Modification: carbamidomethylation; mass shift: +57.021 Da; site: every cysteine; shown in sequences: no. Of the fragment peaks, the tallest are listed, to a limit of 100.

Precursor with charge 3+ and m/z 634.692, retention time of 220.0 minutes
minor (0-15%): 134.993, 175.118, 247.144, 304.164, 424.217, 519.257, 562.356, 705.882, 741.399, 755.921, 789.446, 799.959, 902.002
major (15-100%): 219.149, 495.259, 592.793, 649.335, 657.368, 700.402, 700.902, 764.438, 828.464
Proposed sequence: VFGAQEFGLEVLALRPR
Posterior probability: 90%
Mods: none
Calculated mass: 1901.0523 Da
Bonds covered: 7 of 16
Source protein: 3-beta hydroxysteroid dehydrogenase/isomerase family protein (PP_0918, Q88PD2)
Position in protein: 149-165
Species: Pseudomonas putida
Measured neutral mass: 1901.054 Da
Residues whose order the peaks leave open: E6-F7, G8-P16
Peaks accounted for: y1 = 175.118, a2 = 219.149, b2 = 247.144, b3 = 304.164, y10^2 = 562.356, y12^2 = 700.402, y12^2+i = 700.902, y13-NH3^2 = 755.921, y13^2 = 764.438, y14^2 = 799.959, y15^2 = 828.464, y16^2 = 902.002

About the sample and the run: Sample from Pseudomonas putida KT2440. Experimental condition: strain: PaW85 (KT2440 isogenic); material: whole cells; genotype: truA deletion; medium: M9 glucose + casamino acids; time: mid-log phase. The protease used was trypsin. Instrument of acquisition: LTQ Orbitrap XL.